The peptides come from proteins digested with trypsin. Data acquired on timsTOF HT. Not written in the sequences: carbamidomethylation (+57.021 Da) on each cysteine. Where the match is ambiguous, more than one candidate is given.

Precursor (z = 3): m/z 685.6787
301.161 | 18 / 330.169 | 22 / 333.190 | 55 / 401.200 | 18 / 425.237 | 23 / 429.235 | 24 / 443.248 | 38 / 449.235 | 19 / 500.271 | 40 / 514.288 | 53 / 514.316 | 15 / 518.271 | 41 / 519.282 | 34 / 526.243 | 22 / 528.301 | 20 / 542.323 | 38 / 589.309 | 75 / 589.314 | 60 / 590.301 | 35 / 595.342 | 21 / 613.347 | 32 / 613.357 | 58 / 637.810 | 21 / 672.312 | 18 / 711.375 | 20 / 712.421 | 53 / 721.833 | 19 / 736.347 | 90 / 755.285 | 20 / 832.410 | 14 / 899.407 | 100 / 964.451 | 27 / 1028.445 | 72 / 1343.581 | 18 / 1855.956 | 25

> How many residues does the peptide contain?
Its length is 18 residues.

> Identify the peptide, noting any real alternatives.
1. AVTDLLVSDLEYM(+15.99)AGQWK (99%)

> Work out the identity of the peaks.
| m/z | ion |
|---|---|
| 333.19 | y2 |
| 429.24 | int VTDL |
| 443.25 | int TDLL |
| 500.27 | b5 |
| 518.27 | y4 |
| 589.31 | y5 |
| 595.34 | b6-H2O |
| 613.36 | b6 |
| 672.31 | y11^2 |
| 712.42 | b7 |
| 721.83 | y12^2 |
| 736.35 | y6 |
| 899.41 | y7 |
| 964.45 | y8-CH4SO |
| 1028.45 | y8 |
| 1343.58 | y11 |

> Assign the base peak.
m/z 899.407 corresponds to y7, i.e. the last 7 residues (YMAGQWK), charge 1+.

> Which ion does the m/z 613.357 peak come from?
The identity of the m/z 613.357 peak is b6: the first 6 residues (AVTDLL), charge 1+.